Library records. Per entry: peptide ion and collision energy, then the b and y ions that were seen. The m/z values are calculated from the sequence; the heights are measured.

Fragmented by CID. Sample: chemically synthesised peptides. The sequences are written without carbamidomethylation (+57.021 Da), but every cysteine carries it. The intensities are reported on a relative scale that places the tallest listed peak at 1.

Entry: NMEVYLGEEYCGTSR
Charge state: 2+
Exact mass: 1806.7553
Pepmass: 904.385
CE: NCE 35
                 Mass    Relative intensity            assignment
=================================================================
              262.151                  0.02                    y2
              363.199                  0.02                    y3
              375.133                  0.11                    b3
              420.220                  0.14                    y4
              474.202                  0.15                    b4
              529.714                  0.01                y9(2+)
              580.251                  0.23                    y5
              586.256                  0.01               y10(2+)
              637.265                  0.15                    b5
              717.322                  0.01               y12(2+)
              743.314                  0.29                    y6
              750.349                  0.34                    b6
              781.843                  0.07               y13(2+)
              807.371                  0.08                    b7
              872.357                  0.24                    y7
              936.413                  0.11                    b8
             1001.399                  0.21                    y8
             1058.421                  1.00                    y9
             1065.456                  0.19                    b9
             1171.505                  0.35                   y10
             1228.519                  0.14                   b10
             1334.568                  0.48                   y11
             1388.550                  0.14                   b11
             1433.637                  0.12                   y12
             1445.571                  0.02                   b12
             1546.619                  0.06                   b13
             1562.679                  0.03                   y13
             1633.651                  0.03                   b14

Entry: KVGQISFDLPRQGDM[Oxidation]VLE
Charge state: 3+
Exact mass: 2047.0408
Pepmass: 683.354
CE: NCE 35
                 Mass    Relative intensity            assignment
=================================================================
              207.129                  0.01                b4(2+)
              261.145                  0.06                    y2
              285.192                  0.01                    b3
              360.213                  0.01                    y3
              380.721                  0.01                b7(2+)
              413.251                  0.01                    b4
              438.235                  0.01                b8(2+)
              482.232                  0.01                y8(2+)
              507.248                  0.01                    y4
              526.335                  0.01                    b5
              530.758                  0.02                y9(2+)
              587.300                  0.10               y10(2+)
              613.367                  0.01                    b6
              621.354                  0.02               b11(2+)
              622.275                  0.01                    y5
              644.814                  0.01               y11(2+)
              713.894                  0.01               b13(2+)
              718.348                  0.01               y12(2+)
              760.435                  0.01                    b7
              761.864                  0.01               y13(2+)
              771.407                  0.03               b14(2+)
              807.355                  0.01                    y7
              844.925                  0.18               b15(2+)
              875.462                  0.01                    b8
              882.435                  0.01               y15(2+)
              894.459                  1.00               b16(2+)
              910.946                  0.01               y16(2+)
              951.001                  0.76               b17(2+)
              960.480                  0.02               y17(2+)
              963.456                  0.01                    y8
              988.546                  0.02                    b9
             1060.509                  0.01                    y9

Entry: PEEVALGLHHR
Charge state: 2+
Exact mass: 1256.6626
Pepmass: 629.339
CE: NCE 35
                 Mass    Relative intensity            assignment
=================================================================
              175.119                  0.01                    y1
              227.103                  0.10                    b2
              310.175                  0.02                y5(2+)
              312.178                  0.16                    y2
              356.145                  0.17                    b3
              402.235                  0.02                y7(2+)
              449.237                  0.18                    y3
              451.770                  0.05                y8(2+)
              455.214                  0.18                    b4
              516.291                  0.29                y9(2+)
              526.251                  0.19                    b5
              542.283                  0.03               b10(2+)
              562.321                  0.16                    y4
              580.812                  0.24               y10(2+)
              619.342                  1.00                    y5
              639.335                  0.07                    b6
              696.356                  0.05                    b7
              732.426                  0.32                    y6
              803.464                  0.34                    y7
              809.440                  0.08                    b8
              902.532                  0.13                    y8
              946.499                  0.16                    b9
             1031.574                  0.10                    y9
             1083.558                  0.28                   b10
             1160.617                  0.04                   y10

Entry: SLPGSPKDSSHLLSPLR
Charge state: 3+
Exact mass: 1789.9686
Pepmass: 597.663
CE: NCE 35
                 Mass    Relative intensity            assignment
=================================================================
              175.119                  0.01                    y1
              193.132                  0.01                y3(2+)
              201.123                  0.02                    b2
              288.203                  0.01                    y2
              293.190                  0.01                y5(2+)
              298.176                  0.01                    b3
              334.192                  0.01                b7(2+)
              349.732                  0.01                y6(2+)
              355.198                  0.01                    b4
              385.256                  0.02                    y3
              391.706                  0.01                b8(2+)
              418.261                  0.02                y7(2+)
              435.222                  0.01                b9(2+)
              442.230                  0.01                    b5
              461.777                  0.01                y8(2+)
              472.288                  0.09                    y4
              478.738                  0.01               b10(2+)
              505.293                  0.14                y9(2+)
              547.267                  0.08               b11(2+)
              562.807                  0.03               y10(2+)
              585.372                  0.24                    y5
              603.809                  0.03               b12(2+)
              626.854                  0.01               y11(2+)
              660.351                  0.04               b13(2+)
              667.377                  0.01                    b7
              675.380                  0.09               y12(2+)
              698.456                  0.11                    y6
              718.896                  0.04               y13(2+)
              747.407                  0.09               y14(2+)
              782.404                  0.06                    b8
              795.934                  1.00               y15(2+)
              808.936                  0.01               b16(2+)
              835.515                  0.01                    y7
              852.476                  0.01               y16(2+)
              869.436                  0.01                    b9
              922.547                  0.01                    y8
              956.468                  0.01                   b10
             1009.579                  0.02                    y9
             1093.527                  0.01                   b11
             1124.606                  0.01                   y10
             1206.611                  0.01                   b12
             1252.701                  0.01                   y11
             1349.754                  0.01                   y12